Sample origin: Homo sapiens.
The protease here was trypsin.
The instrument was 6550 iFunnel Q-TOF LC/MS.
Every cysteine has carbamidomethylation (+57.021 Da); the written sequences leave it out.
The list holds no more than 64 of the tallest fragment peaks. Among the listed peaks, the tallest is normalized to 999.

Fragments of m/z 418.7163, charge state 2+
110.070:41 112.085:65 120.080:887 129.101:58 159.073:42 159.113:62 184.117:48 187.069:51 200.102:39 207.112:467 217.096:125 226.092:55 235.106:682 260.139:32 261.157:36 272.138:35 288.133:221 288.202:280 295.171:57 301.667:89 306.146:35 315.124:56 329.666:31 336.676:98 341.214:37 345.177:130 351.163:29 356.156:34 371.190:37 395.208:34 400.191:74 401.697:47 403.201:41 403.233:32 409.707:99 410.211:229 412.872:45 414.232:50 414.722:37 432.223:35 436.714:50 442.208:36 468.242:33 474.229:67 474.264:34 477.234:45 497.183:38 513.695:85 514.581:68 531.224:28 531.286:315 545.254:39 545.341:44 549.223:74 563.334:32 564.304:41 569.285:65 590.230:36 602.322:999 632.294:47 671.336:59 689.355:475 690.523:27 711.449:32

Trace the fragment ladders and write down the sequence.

A neutral mass of 835.418 Da follows from the precursor at m/z 418.7163 with charge 2+.

y series from the C-terminal end, starting value H2O + H+ (19.018):
y2 288.202: +269.184 = a gap consistent with L/I + R
y3 403.233: +115.031 = D
y4 474.264: +71.031 = A
y5 531.286: +57.022 = G
y6 602.322: +71.036 = A
y7 689.355: +87.033 = S
Gap between the last y ion and the whole peptide (MH+): 147.07 = F

b series read N-terminus first; origin at a proton (1.007):
b2 235.106: +234.099 = a gap consistent with A + Y, or F + S, or H + P
b3 306.146: +71.040 = A
b ion 549.223: +243.077 = a gap consistent with D + Q, or E + N
Going from the last b ion to the whole peptide (MH+ minus water): 269.19 = a gap consistent with L/I + R

Sequence with mass gaps: FSAGAD<269.184>.

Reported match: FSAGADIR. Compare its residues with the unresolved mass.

IR accounts for the 269.184 gap (calc. 269.185).
The peptide's calculated mass is 835.419 Da.

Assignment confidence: confident, 99%
Identified fragments: 602.322: y6, 120.080: F immonium, 235.106: b2, 689.355: y7, 207.112: a2, 531.286: y5, 288.202: y2, 288.133: b3-H2O, 345.177: y7++, 217.096: b2-H2O, 409.707: p-H2O++, 301.667: y6++, 549.223: b6, 112.085: R-NH3 immonium, 671.336: y7-H2O, 187.069: int. AD, 200.102: int. AGA, 306.146: b3, 474.264: y4, 403.233: y3, 531.224: b6-H2O